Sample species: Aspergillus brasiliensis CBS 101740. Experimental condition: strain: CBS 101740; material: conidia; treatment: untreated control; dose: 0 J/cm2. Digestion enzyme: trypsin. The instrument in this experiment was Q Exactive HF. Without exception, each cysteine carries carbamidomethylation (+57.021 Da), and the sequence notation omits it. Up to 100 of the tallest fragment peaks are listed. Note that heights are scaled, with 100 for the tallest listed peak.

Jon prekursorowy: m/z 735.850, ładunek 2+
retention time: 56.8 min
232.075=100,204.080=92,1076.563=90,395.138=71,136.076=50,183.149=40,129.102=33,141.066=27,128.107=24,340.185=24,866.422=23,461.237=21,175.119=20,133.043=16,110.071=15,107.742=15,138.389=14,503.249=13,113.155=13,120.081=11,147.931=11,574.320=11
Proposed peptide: CAYPIEYIENAK
Estimated probability: 0.90
Modified residues: only the fixed ones | Elemental formula: C66H99N15O21S | Calculated mass: 1469.6861 Da | Bond coverage: 5 of 11 | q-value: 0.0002 | Precursor neutral mass: 1469.685 Da | Order taken from the database: C1-A2, P4-I5, E6-Y7, E9-K12
Labelled peaks:
- y1-H2O, 129.102
- a1, 133.043
- immonium Y, 136.076
- a2, 204.080
- b2, 232.075
- int(PIE), 340.185
- b3, 395.138
- y4, 461.237
- int(YPIE), 503.249
- y5, 574.320
- y7, 866.422
- y9, 1076.563